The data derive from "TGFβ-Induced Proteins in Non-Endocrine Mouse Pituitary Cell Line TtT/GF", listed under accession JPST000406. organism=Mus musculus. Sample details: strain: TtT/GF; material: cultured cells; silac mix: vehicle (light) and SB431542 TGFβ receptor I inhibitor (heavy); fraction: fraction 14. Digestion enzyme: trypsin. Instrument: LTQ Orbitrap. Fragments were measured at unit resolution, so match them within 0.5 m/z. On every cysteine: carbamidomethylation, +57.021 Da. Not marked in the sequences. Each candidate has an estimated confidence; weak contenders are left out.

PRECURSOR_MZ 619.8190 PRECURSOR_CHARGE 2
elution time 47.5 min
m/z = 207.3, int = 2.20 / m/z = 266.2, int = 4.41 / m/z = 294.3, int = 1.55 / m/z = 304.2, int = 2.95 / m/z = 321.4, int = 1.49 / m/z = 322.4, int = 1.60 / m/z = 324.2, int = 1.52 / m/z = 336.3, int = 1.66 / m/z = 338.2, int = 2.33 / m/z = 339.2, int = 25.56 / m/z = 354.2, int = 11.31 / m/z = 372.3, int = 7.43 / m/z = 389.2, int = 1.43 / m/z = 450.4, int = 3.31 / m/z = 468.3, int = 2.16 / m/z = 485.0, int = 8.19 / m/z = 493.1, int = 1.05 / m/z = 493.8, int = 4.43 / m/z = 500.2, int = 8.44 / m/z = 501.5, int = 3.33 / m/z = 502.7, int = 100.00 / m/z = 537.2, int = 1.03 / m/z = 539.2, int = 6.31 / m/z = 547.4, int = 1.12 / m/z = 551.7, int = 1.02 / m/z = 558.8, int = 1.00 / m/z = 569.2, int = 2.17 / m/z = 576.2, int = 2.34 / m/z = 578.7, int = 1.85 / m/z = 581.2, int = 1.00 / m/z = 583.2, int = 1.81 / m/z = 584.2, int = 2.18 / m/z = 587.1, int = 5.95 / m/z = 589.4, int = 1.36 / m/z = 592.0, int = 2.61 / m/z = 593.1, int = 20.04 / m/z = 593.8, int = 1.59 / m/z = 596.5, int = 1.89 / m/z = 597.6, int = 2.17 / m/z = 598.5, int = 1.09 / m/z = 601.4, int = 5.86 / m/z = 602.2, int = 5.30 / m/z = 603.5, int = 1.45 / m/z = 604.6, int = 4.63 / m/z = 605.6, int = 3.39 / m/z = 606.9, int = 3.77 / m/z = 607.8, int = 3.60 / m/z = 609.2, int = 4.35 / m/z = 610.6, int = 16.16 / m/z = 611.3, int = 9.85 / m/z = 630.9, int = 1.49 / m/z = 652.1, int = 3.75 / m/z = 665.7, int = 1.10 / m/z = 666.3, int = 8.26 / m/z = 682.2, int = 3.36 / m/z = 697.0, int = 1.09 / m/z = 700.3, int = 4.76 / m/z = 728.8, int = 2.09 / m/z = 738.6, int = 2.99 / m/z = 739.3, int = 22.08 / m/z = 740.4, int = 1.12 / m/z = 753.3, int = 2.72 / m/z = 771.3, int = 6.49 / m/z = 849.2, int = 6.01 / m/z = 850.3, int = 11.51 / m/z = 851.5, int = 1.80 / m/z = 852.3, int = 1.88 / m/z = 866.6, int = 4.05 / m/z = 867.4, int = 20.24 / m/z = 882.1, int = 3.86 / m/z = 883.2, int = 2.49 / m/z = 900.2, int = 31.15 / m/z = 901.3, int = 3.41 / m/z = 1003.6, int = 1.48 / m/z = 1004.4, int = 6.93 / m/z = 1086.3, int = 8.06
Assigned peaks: 339.2 is y2, 354.2 is b3-H2O, 468.3 is y3, 500.2 is b4, 502.7 is y8²⁺, 539.2 is y4, 569.2 is b5-H2O, 576.2 is y9²⁺, 587.1 is b5, 610.6 is precursor-H2O²⁺, 652.1 is y5, 682.2 is b6-H2O, 700.3 is b6, 739.3 is y6, 740.4 is y6 13C, 753.3 is b7-H2O, 771.3 is b7, 849.2 is y7-H2O, 850.3 is y7-NH3, 867.4 is y7, 900.2 is b8, 901.3 is b8 13C, 1004.4 is y8, 1086.3 is b9
Top candidate: SFHQSLAEWK(+6) [firm]
Molecular formula: C51[13C]6H81N15O16
Theoretical neutral mass: 1237.6187 Da
Precursor error: +3.8 ppm
Cleavages seen: 9 of 9
Protein: Sodium/potassium-transporting ATPase subunit beta-3 (Atp1b3, P97370)
Order not shown by the fragments: none